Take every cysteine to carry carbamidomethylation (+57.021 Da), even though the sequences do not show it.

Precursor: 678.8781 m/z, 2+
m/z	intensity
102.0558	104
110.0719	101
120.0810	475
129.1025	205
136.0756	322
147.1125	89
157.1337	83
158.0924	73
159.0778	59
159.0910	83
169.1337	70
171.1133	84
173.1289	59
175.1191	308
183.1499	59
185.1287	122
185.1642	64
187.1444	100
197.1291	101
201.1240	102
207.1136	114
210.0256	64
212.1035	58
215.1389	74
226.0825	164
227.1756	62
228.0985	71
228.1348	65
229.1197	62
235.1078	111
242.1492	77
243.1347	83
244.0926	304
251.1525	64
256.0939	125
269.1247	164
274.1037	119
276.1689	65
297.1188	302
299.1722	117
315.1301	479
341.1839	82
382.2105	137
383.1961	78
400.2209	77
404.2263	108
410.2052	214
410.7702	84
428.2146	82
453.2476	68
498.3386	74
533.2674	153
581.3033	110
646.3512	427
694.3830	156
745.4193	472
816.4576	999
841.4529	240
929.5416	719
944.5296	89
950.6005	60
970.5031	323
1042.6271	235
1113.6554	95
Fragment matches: 102.0558 is a(1), 157.1337 is int AL-CO, 158.0924 is y(1)-NH3, 171.1133 is int AV, 175.1191 is y(1), 185.1287 is int AL, 215.1389 is int IE-CO, 226.0825 is b(2)-H2O, 227.1756 is int LL, 243.1347 is int IE, 244.0926 is b(2), 276.1689 is y(2), 297.1188 is b(3)-H2O, 299.1722 is int NAL, 315.1301 is b(3), 400.2209 is y(7)-NH3++, 404.2263 is y(3), 410.2052 is b(4)-H2O, 428.2146 is b(4), 533.2674 is y(4), 646.3512 is y(5), 694.3830 is b(7)-NH3, 745.4193 is y(6), 816.4576 is y(7), 929.5416 is y(8), 1042.6271 is y(9), 1113.6554 is y(10)
Peptide candidates:
#1 ENALLAVIEQTR (prob. 0.99)
Chemical formula: C58H101N17O20
Share of listed intensity explained: 59%
Backbone bonds with an ion: 10 of 11
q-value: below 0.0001
Protein match: Uncharacterized protein (DPMN_170076, A0A9D4ICK6)
Order not shown by the fragments: E1-N2

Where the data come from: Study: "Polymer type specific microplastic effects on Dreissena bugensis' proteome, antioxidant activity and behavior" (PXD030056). The sample was prepared from Dreissena rostriformis bugensis. Experimental condition: material: digestive gland. Cleavage enzyme: trypsin. Recorded on Q Exactive HF-X.